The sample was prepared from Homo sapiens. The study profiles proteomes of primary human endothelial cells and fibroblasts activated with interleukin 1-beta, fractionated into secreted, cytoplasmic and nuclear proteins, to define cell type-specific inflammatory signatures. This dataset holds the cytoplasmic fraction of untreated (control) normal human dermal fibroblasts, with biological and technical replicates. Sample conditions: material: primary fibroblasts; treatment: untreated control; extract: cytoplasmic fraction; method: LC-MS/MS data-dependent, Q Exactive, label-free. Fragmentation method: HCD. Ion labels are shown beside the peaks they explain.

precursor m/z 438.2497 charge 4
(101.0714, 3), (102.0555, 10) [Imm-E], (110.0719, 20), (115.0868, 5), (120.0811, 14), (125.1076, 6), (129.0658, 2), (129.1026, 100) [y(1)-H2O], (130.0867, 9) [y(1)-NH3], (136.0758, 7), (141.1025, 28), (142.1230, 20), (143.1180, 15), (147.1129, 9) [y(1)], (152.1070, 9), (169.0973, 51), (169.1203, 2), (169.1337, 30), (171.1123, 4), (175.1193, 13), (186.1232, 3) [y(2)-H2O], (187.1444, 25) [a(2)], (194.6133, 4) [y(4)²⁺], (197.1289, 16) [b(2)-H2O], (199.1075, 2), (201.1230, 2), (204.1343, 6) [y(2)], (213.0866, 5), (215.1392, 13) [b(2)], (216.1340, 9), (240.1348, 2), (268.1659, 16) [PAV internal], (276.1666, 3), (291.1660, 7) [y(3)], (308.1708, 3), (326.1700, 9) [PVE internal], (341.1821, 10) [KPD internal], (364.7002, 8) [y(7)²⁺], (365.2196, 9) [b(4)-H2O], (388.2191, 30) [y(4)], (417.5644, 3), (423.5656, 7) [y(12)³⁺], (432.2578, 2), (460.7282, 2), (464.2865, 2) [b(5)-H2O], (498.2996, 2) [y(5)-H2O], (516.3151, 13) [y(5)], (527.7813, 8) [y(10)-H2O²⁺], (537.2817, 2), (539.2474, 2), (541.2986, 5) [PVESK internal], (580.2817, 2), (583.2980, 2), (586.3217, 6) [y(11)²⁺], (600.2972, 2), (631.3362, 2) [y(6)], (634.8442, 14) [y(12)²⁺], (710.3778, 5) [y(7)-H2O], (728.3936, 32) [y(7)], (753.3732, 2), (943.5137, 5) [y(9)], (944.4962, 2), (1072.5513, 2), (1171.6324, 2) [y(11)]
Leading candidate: LTPAVPVESKPDKPSGK
How sure: firm
Molecular formula: C78H132N20O25; Cleavages seen: 11 of 16; Organism: Homo sapiens; Precursor neutral mass: 1748.970 Da